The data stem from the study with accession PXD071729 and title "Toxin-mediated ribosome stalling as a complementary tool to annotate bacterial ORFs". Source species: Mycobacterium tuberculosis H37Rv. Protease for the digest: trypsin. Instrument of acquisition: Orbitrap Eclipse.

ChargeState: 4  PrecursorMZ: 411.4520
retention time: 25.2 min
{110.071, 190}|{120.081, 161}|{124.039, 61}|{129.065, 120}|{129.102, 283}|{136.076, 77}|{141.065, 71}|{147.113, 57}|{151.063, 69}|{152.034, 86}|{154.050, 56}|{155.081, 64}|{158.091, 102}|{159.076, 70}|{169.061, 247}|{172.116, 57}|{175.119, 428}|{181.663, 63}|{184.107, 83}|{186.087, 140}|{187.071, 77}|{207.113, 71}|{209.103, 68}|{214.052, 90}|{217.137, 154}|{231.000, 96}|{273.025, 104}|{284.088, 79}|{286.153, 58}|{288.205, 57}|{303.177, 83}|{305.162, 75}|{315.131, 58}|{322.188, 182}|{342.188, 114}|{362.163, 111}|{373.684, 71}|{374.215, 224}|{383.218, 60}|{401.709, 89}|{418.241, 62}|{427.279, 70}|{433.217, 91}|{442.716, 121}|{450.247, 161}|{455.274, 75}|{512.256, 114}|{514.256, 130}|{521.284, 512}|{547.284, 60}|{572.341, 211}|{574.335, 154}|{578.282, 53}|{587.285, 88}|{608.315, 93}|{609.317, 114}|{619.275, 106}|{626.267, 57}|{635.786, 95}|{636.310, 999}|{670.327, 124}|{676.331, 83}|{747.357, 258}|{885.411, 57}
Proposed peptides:
1. MIKDAEAHAEEDRK (prob. 99%)
PTMs: none
Formula: C67H111N21O25S
Mass error: +0.5 ppm
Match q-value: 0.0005
Protein match: Chaperone protein DnaK (dnaK, P9WMJ9)
Organism: Mycobacterium tuberculosis
Neutral mass: 1641.779 Da
Annotated peaks: y1-H2O at 129.102, y6 at 747.357, imm H at 110.071, a2 at 217.137, b6-H2O at 670.327, y7++ at 442.716, y11++ at 635.786, y5 at 676.331, y3 at 418.241, y4 at 547.284, y1 at 147.113, y10++ at 578.282